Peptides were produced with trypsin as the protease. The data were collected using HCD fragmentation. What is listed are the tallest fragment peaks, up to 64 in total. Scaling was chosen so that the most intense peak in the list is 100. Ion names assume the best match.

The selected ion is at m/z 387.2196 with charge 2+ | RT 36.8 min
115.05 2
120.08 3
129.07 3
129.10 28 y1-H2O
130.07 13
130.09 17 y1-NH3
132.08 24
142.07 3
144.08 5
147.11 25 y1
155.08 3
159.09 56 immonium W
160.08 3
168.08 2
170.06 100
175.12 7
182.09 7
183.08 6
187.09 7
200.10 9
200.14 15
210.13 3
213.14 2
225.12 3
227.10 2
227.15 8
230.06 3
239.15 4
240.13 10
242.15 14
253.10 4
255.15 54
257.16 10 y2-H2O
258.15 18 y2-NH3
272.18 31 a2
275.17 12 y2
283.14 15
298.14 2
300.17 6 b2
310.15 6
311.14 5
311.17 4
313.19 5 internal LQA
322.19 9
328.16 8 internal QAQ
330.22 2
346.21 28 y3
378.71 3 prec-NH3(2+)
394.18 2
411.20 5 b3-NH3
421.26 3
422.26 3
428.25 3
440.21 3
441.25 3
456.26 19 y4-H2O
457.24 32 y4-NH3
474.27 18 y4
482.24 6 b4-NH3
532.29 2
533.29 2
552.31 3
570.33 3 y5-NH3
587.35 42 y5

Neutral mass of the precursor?
A neutral mass of 772.425 Da follows from (m/z − 1.00728) × 2.

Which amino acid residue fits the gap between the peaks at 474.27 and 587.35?
The gap amounts to 113.08; the matching residue is leucine or isoleucine (L/I) at residue mass 113.08.

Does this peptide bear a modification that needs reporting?
No, nothing to report.

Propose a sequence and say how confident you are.
WLQAQK, 99%

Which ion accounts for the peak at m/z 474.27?
The annotation at m/z 474.27 is y4, which stands for the last 4 residues (QAQK), charge 1+.

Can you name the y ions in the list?
y1, y2, y3, y4 and y5.